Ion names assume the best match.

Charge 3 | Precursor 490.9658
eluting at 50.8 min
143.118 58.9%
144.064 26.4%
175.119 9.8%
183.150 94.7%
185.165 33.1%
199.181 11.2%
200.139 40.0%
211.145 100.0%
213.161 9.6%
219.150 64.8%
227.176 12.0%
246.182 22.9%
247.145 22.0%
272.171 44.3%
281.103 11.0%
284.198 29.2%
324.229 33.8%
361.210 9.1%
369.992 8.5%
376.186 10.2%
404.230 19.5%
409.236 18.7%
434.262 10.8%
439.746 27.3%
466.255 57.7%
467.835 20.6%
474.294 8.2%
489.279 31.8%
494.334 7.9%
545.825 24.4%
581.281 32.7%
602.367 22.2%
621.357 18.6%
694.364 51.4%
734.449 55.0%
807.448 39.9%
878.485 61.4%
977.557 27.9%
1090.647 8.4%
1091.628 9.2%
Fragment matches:
175.119  y1
272.171  y2
466.255  y3
581.281  y4
694.364  y5
807.448  y6
404.230  y6(2+)
878.485  y7
439.746  y7(2+)
977.557  y8
489.279  y8(2+)
1090.647  y9
545.825  y9(2+)
602.367  y10(2+)
434.262  y11(3+)
494.334  b5
143.118  a2
183.150  LP-28 internal
185.165  LV-28 internal
199.181  LL-28 internal
211.145  LP internal
213.161  LV internal
227.176  LL internal
284.198  LVA internal
324.229  LPL internal
Call: GLPLLVALLDH(cam)PR
Certainty: 70%
Alternatives: GLPLLVALLD(cam)HPR (confidence 5%); none of these (confidence 25%)

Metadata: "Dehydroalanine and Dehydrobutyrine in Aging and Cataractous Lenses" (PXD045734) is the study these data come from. The sample is from Homo sapiens. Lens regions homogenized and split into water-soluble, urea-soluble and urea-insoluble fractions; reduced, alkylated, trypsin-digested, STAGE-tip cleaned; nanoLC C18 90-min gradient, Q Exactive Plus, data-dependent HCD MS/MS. Sample conditions: material: lens fiber cells; extract: urea-insoluble fraction. Cleavage enzyme: trypsin. The fragments were produced by HCD.